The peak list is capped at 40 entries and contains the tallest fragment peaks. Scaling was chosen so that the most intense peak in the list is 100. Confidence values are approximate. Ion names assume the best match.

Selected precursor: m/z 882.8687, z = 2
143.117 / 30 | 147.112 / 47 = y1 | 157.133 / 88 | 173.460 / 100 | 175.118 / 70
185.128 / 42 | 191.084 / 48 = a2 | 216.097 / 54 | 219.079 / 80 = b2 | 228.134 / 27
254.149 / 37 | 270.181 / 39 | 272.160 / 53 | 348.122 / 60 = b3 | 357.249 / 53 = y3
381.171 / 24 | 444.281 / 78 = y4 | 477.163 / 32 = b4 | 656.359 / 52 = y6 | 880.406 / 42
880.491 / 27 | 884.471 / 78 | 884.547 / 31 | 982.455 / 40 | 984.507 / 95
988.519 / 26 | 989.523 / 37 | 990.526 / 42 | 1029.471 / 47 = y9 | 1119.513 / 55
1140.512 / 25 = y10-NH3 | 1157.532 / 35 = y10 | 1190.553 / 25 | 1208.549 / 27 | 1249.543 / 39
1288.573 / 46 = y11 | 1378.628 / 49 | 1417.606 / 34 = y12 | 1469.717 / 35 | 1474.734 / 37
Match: M[Oxidation]AEEMQEDEPDSPLK (99%)
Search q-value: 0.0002; Neutral mass: 1763.723 Da

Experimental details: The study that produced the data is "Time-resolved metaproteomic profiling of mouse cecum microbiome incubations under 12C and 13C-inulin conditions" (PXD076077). Digestion enzyme: trypsin. The instrument in this experiment was Orbitrap Fusion; ions were fragmented by HCD.